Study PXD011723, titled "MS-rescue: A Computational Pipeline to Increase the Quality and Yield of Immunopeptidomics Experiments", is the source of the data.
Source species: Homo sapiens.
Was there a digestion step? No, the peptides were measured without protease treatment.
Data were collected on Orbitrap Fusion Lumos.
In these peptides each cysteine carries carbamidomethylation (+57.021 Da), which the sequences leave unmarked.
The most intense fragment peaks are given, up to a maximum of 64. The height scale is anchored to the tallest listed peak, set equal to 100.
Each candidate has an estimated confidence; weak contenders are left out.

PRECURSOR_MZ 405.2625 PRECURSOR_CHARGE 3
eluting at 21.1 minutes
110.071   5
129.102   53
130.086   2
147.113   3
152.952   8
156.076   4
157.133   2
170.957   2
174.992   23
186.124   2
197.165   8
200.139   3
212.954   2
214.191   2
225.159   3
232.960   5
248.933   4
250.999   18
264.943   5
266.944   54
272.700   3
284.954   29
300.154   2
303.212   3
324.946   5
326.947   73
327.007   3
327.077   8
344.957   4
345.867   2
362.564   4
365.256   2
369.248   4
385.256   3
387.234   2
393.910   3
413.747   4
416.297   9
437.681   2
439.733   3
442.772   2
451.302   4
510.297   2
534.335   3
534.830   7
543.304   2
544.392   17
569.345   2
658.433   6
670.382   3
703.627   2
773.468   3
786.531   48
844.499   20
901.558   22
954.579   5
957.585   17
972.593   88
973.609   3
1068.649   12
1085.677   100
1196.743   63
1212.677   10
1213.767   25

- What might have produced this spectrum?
  KIADGGKKLRK, probability 99%

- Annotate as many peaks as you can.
  129.10 -> y1-H2O; 130.09 -> y1-NH3; 147.11 -> y1; 186.12 -> GK internal; 200.14 -> y3-NH3++; 214.19 -> a2; 225.16 -> b2-NH3; 272.70 -> y4++; 300.15 -> IAD internal; 303.21 -> y2; 362.56 -> y10+++; 365.26 -> y6++; 385.26 -> y7-NH3++; 416.30 -> y3; 442.77 -> y8-NH3++; 534.34 -> b10++; 534.83 -> y10-NH3++; 544.39 -> y4; 670.38 -> b7; 786.53 -> y7; 901.56 -> y8; 954.58 -> y9-H2O; 972.59 -> y9; 1068.65 -> y10-NH3; 1085.68 -> y10; 1213.77 -> precursor